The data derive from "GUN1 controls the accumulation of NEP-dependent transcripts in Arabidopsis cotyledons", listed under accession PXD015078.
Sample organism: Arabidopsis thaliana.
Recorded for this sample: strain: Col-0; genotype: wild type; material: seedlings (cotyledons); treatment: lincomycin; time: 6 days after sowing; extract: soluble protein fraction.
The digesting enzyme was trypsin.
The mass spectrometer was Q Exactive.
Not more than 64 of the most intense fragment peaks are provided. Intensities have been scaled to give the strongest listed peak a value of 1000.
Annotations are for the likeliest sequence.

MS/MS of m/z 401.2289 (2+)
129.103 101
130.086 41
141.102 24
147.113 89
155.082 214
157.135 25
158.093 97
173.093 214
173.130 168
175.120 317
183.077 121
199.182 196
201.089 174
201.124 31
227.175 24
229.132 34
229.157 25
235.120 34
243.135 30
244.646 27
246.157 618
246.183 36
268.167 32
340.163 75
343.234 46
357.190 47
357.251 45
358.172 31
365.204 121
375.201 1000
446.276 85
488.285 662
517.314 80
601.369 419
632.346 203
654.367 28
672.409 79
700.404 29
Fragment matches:
ion	m/z
y3+	375.201
y4+	488.285
y2+	246.157
y5+	601.369
y1+	175.120
a2+	173.093
int LI-CO	199.182
b2+	201.089
b2-H2O+	183.077
y1-NH3+	158.093
y6+	672.409
y3-H2O+	357.190
y2-NH3+	229.132
y3-NH3+	358.172
int IE	243.135
y4++	244.646
int LI	227.175
Best candidate: EALIEAR 0.95
PTMs: none; Elemental formula: C34H60N10O12; Bond coverage: 6 of 6; Order not fixed by the main ion series: none